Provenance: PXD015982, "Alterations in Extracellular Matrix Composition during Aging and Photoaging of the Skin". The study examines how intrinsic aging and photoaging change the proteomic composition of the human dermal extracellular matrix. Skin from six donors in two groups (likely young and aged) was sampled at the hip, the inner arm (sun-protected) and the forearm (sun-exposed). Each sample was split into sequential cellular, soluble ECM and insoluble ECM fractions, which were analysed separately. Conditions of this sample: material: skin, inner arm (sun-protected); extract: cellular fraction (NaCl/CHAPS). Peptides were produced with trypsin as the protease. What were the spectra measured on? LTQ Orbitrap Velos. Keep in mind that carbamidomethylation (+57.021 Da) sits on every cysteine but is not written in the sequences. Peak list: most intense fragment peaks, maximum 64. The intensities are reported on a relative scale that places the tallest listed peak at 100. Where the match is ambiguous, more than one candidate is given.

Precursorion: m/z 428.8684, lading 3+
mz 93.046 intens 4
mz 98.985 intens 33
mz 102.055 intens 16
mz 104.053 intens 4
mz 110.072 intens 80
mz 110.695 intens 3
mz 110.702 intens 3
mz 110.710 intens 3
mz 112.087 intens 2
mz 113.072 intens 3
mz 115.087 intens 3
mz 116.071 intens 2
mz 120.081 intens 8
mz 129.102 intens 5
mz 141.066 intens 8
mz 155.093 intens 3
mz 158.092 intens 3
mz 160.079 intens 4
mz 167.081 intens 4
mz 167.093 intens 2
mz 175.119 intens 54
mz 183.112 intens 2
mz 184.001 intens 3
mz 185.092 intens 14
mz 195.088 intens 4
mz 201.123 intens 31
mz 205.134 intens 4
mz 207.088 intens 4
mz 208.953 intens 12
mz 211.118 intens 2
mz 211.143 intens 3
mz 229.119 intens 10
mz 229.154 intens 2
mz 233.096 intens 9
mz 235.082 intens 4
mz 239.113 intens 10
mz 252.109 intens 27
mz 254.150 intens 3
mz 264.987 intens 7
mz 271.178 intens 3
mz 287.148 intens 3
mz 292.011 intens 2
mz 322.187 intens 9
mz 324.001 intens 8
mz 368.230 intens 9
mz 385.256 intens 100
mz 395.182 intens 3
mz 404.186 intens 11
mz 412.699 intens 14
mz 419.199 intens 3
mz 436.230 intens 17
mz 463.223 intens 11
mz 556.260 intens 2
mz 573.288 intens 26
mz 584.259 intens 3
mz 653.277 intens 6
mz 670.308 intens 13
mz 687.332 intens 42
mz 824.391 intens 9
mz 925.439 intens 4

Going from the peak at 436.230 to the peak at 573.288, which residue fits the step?
The gap is 137.058, which matches histidine (H), residue mass 137.059.

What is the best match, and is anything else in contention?
VEMTHNHNFR
Match probability: 0.99
Runners-up: none close

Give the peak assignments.
175.119 = y1 +R, 322.187 = y2 +F, 436.230 = y3 +N, 573.288 = y4 +H, 287.148 = y4 2+, 687.332 = y5 +N, 824.391 = y6 +H, 412.699 = y6 2+, 925.439 = y7 +T, 463.223 = y7 2+, 229.119 = b2 +VE, 158.092 = y1-NH3, 419.199 = y3-NH3, 556.260 = y4-NH3, 670.308 = y5-NH3, 404.186 = y6-NH3 2+, 584.259 = y9-H2O 2+, 201.123 = a2, 211.118 = internal TH-CO, 233.096 = internal MT, 239.113 = internal TH, 252.109 = internal HN, 102.055 = imm(E), 104.053 = imm(M), 110.072 = imm(H), 112.087 = imm(R-NH3), 120.081 = imm(F)

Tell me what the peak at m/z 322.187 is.
m/z 322.187 is labelled y2, which refers to the last 2 residues (FR), charge 1+.